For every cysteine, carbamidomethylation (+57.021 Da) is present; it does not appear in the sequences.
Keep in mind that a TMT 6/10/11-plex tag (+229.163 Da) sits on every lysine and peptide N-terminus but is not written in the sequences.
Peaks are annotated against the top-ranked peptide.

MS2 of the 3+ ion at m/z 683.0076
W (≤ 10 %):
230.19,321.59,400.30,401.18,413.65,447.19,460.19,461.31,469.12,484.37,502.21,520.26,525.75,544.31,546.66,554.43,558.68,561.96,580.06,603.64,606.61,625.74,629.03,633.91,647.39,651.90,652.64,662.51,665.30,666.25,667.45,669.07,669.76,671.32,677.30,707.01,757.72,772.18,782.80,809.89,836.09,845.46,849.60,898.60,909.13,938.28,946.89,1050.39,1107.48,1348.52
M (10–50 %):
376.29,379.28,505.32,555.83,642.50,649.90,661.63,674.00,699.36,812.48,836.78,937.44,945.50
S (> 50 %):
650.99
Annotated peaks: 376.29 = y1 +K | 505.32 = y2 +E | 642.50 = y3 +H | 699.36 = y4 +G | 812.48 = y5 +L | 555.83 = y8²⁺ +LGQ | 937.44 = b6 | 469.12 = b6²⁺ | 1050.39 = b7 +L | 525.75 = b7²⁺ | 1107.48 = b8 +G | 554.43 = b8²⁺ | 1348.52 = b10 +QL | 836.78 = b13²⁺ +GHE | 661.63 = y10-H2O²⁺ | 520.26 = a3 | 677.30 = p-H2O³⁺ | 938.28 = b6 isotope
Proposed peptide: TCGCNDLGQLGHEK, near certain, 99%
Chemical formula: C78[13C]8H141N23[15N]2O28S2
Calculated monoisotopic mass: 2046.0028 Da
Precursor mass error: -0.9 ppm
Explained intensity: 36%
Backbone bonds with an ion: 8 of 13
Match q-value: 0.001
Source protein: Probable E3 ubiquitin-protein ligase HERC4 (HERC4, Q5GLZ8)
Neutral mass: 2046.001 Da
Residues the ladder does not order: T1-D6

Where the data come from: The origin of the sample is Homo sapiens. The enzyme used for digestion was trypsin. Mass spectrometer Orbitrap Fusion Lumos, fragmentation CID. Expect fragment mass errors of up to 0.5 m/z.